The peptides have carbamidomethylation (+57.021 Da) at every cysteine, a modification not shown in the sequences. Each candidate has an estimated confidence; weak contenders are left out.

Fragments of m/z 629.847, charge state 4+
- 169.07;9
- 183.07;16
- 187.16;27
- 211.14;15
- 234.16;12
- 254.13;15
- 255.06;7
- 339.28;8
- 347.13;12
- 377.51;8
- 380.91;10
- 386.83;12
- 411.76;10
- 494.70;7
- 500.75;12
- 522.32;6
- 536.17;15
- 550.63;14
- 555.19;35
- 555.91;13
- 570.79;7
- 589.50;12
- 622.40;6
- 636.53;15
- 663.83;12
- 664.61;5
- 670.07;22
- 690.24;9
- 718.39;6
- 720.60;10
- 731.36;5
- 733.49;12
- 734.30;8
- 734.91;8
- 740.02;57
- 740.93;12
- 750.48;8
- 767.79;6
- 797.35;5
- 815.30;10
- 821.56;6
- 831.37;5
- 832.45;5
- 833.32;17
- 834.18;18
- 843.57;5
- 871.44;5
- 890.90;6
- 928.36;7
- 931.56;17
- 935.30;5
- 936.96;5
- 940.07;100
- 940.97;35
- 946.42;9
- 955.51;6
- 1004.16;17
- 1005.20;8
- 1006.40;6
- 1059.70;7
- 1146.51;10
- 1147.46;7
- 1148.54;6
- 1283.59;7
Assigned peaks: 169.07 -> b2-18, 187.16 -> b2, 234.16 -> y2, 347.13 -> y3, 589.50 -> y5, 670.07 -> y18^3+, 720.60 -> b14-18^2+, 740.02 -> y20^3+, 832.45 -> b8-18, 834.18 -> y15^2+, 928.36 -> y8-18, 940.07 -> y17^2+, 946.42 -> y8, 955.51 -> b18-18^2+, 1004.16 -> y18^2+, 1059.70 -> y9, 1146.51 -> y10, 1147.46 -> y10 M+1, 1283.59 -> y11
Possible sequences: {"EGIPLKPDAQALHSILDELELSK": "99%"}
Mods: none | Monoisotopic mass: 2515.3534 Da | Share of listed intensity explained: 43% | Protein: HAD hydrolase, family IA, variant 1 (HMPREF0389_01129, D6GSP2) | Protein positions: 152-174 | Stretches of unproven order: E1-G2, P4-L5, P7-D8, A9-L12, L16-E18, L19-E20, S22-K23

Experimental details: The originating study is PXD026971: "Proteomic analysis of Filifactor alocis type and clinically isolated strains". Species: Filifactor alocis. Sample details: material: cells; medium: fastidious anaerobe agar; time: 3 days; extract: tryptic digest (PreOmics iST). Protease used: trypsin. The measurements used Orbitrap Fusion as the mass spectrometer and HCD for fragmentation. Fragment m/z values are accurate only to about 0.5.